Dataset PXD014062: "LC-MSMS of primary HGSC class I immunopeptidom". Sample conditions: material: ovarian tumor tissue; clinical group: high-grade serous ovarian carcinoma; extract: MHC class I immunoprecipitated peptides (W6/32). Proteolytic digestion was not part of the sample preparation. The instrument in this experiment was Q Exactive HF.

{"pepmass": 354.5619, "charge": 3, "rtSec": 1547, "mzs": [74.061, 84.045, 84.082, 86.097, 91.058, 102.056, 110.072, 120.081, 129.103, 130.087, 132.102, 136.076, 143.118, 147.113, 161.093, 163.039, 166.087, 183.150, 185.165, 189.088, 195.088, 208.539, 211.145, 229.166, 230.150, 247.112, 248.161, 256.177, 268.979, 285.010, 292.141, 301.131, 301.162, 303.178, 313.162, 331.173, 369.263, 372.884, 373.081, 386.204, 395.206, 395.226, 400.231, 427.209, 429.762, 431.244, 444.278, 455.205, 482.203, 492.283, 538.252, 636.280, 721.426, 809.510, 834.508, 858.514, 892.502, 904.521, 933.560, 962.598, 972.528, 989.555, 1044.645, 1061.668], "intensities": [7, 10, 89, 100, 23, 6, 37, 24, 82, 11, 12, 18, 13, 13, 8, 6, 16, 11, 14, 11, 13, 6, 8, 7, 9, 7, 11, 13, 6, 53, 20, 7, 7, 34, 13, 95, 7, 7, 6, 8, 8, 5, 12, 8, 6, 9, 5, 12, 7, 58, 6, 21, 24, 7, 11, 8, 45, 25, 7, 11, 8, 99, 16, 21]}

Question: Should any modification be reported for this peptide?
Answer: Negative.

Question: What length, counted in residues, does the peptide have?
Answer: Residues: 9.

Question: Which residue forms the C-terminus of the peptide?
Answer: It is lysine (K).

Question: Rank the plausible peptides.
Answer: KVITKPFTK
Estimated confidence: 0.99

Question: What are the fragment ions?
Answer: 147.113 (y1), 74.061 (y1(2+)), 248.161 (y2), 395.226 (y3), 492.283 (y4), 721.426 (y6), 834.508 (y7), 129.103 (y1-18), 130.087 (y1-17), 230.150 (y2-18), 211.145 (b2-17), 1061.668 (p), 84.082 (imm K-17), 86.097 (imm L/I), 120.081 (imm F)

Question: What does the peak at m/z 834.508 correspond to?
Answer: The peak at m/z 834.508 belongs to y7, i.e. the last 7 residues (ITKPFTK), charge 1+.

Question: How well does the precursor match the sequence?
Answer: The calculated m/z is 354.5621, so the error is -0.6 ppm.

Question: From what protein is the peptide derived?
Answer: Sodium-dependent phosphate transport protein 2B (SLC34A2, O95436), residues 265 to 273.

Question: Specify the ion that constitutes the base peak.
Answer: m/z: 86.097 | Ion: imm L/I | Description: the immonium ion of leucine or isoleucine